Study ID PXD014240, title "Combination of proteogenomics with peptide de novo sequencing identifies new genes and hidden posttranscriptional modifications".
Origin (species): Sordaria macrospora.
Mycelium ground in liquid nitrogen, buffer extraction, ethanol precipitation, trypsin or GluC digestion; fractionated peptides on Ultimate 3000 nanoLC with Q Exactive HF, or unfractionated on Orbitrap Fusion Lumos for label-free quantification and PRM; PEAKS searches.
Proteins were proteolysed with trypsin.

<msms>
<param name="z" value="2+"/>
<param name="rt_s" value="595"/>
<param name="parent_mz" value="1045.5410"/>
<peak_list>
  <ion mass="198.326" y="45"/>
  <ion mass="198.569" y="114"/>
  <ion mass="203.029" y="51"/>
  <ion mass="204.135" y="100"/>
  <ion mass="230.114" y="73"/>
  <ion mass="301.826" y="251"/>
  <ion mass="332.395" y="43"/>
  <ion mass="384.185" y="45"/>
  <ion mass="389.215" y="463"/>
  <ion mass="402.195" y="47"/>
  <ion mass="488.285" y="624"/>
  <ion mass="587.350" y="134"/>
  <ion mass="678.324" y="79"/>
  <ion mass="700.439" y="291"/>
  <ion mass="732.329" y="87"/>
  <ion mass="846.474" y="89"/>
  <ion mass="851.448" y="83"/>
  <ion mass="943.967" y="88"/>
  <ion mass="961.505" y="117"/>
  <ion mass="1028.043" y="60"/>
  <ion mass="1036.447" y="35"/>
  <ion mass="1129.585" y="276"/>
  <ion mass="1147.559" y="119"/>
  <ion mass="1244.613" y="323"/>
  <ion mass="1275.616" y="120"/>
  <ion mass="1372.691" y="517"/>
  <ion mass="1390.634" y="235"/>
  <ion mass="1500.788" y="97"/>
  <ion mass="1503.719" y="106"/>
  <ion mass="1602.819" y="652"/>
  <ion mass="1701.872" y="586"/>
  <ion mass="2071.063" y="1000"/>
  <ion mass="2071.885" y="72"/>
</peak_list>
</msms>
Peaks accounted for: 204.135 [y2]; 230.114 [b3]; 384.185 [b5-H2O]; 389.215 [y4]; 402.195 [b5]; 488.285 [y5]; 587.350 [y6]; 700.439 [y7]; 846.474 [b9]; 851.448 [b17++]; 943.967 [b19++]; 961.505 [b10]; 1129.585 [y11]; 1147.559 [b12]; 1244.613 [y12]; 1275.616 [b13]; 1372.691 [y13]; 1390.634 [b14]; 1500.788 [y14]; 1503.719 [b15]; 1602.819 [b16]; 1701.872 [b17]
Best candidate: AASATSTKKDGEQDLVVGQGK [0.99]
Modified residues: none
Elemental formula: C86H148N26O34
Precursor mass error: +1.1 ppm
Matched intensity: 74%
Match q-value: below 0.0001
Observed mass: 2089.067 Da
Order not shown by the fragments: A1-S3, A4-T5, S6-T7, G11-E12, G18-Q19, G20-K21